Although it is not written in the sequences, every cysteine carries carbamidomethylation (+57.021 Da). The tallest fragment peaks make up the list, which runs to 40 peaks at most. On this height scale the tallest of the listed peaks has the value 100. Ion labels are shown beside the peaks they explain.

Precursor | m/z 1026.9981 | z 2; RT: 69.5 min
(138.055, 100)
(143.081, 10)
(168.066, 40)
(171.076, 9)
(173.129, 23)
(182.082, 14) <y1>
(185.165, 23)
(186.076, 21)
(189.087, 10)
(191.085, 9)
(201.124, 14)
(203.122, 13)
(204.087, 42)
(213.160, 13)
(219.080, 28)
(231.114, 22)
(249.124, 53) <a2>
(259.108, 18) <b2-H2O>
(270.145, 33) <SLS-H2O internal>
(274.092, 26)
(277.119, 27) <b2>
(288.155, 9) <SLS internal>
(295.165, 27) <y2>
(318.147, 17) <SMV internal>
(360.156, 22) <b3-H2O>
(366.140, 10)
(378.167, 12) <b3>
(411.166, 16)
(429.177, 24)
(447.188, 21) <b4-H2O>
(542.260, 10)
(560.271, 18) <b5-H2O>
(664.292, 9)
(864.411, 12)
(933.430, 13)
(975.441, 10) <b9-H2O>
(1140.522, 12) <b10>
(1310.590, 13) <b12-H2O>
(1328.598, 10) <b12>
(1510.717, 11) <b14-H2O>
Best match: EFTSLGKDDFTSLSMVLY
Confidence: strong, 90%
Elemental formula: C93H141N19O31S | Monoisotopic mass: 2051.9762 Da | Cleavages seen: 6 of 17 | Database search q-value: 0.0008 | Protein's organism: Equus caballus | Neutral mass: 2051.982 Da | Termini: one end was not made by the enzyme

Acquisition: Species sampled: Equus caballus. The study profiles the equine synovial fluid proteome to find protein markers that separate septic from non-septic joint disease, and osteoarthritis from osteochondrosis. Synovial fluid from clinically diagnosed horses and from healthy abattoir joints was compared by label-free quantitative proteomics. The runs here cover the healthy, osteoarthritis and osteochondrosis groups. Sample conditions: material: synovial fluid; health: healthy; collection: post mortem, abattoir; extract: ProteoMiner low-abundance protein enrichment, on-bead tryptic digest. enzyme=trypsin. Data were collected on Q Exactive.